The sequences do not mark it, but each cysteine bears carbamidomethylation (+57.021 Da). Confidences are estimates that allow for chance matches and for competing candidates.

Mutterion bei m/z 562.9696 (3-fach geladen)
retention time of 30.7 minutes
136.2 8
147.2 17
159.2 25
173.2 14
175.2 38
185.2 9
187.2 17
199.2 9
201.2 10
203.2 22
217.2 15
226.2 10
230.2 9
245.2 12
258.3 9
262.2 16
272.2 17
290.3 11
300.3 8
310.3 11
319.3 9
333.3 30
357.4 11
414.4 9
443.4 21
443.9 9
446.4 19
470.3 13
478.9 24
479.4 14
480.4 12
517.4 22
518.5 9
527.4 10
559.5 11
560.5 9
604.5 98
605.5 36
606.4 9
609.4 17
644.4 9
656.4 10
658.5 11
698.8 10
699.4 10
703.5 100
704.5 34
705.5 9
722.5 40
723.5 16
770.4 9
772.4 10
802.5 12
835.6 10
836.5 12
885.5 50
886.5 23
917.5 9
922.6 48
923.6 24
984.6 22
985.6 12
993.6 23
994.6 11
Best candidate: LKDGIENDVVSAIADK
Match probability: 0.99
Close rivals: none close
PTMs: none | Chemical formula: C72H123N19O27 | Intensity explained: 49% | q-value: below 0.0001
Fragment matches:
703.5 → y7
604.5 → y6
885.5 → b8
605.5 → y6+i
704.5 → y7+i
333.3 → y3
886.5 → b8+i
984.6 → b9
517.4 → y5
443.4 → b8^2
446.4 → y4
147.2 → y1
262.2 → y2
245.2 → y2-17
802.5 → y8
985.6 → b9+i
357.4 → b3
527.4 → b5
656.4 → b6
770.4 → b7
414.4 → b4
518.5 → y5+i
917.5 → y9

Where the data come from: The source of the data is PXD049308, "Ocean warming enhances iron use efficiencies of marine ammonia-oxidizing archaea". Derived from Nitrosopumilus maritimus SCM1. Digestion enzyme: trypsin. The data come from Orbitrap Fusion. Expect fragment mass errors of up to 0.5 m/z.